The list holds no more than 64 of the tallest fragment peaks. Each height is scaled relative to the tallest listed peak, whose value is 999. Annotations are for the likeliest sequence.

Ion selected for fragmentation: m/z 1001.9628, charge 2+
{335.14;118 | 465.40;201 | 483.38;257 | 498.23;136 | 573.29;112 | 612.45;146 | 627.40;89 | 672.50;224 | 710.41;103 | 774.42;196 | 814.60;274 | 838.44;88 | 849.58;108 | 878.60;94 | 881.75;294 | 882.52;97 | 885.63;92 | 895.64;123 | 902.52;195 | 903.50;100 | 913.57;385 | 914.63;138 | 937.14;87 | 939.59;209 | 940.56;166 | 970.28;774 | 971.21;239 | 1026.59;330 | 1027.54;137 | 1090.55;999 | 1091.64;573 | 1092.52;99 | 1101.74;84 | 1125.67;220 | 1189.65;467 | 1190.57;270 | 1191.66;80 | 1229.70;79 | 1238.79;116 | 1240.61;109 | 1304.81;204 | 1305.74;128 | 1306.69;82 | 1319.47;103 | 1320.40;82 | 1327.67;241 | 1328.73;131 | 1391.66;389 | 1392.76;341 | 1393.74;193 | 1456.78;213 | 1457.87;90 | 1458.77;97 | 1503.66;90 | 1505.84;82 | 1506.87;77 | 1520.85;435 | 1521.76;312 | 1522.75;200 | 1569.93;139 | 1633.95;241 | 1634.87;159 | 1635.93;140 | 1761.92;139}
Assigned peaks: 335.14 (y2+), 498.23 (y3+), 627.40 (y4+), 774.42 (y5+), 902.52 (y6+), 1090.55 (y8+), 1189.65 (y9+), 1391.66 (y11+), 1520.85 (y12+), 1633.95 (y13+), 1761.92 (y14+), 881.75 (y14++), 483.38 (b4+), 612.45 (b5+), 814.60 (b7+), 913.57 (b8+), 1101.74 (b10+), 1229.70 (b11+), 1505.84 (b13+), 1503.66 (y12-NH3+), 465.40 (b4-H2O+), 895.64 (b8-H2O+), 885.63 (a8+), 903.50 (y6+ isotope), 914.63 (b8+ isotope), 1091.64 (y8+ isotope), 1190.57 (y9+ isotope), 1392.76 (y11+ isotope), 1506.87 (b13+ isotope), 1521.76 (y12+ isotope), 1634.87 (y13+ isotope)
Peptide candidates:
#1 IQKLESDVSTQM(+15.99)EYC(+57.02)R (prob. 99%)
PTMs: oxidation on M12 and carbamidomethylation on C15
Chemical formula: C82H135N23O31S2
Explained intensity: 58%
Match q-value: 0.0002
Stretches of unproven order: I1-Q2, S6-D7, S9-T10, C15-R16

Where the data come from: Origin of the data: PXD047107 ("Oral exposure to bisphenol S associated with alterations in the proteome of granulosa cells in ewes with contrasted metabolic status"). organism=Ovis aries. The study examines how chronic oral bisphenol S exposure (0 or 50 µg/kg/day) affects the granulosa cell proteome of ewes on restricted or well-fed diets, in a 2x2 design with 4 pooled biological replicates per group. Sample conditions: strain: Ile-de-France; material: granulosa cells from preovulatory follicles; fraction: gel band 1. Protease used: trypsin. The instrument was LTQ Orbitrap Velos. Expect fragment mass errors of up to 0.5 m/z.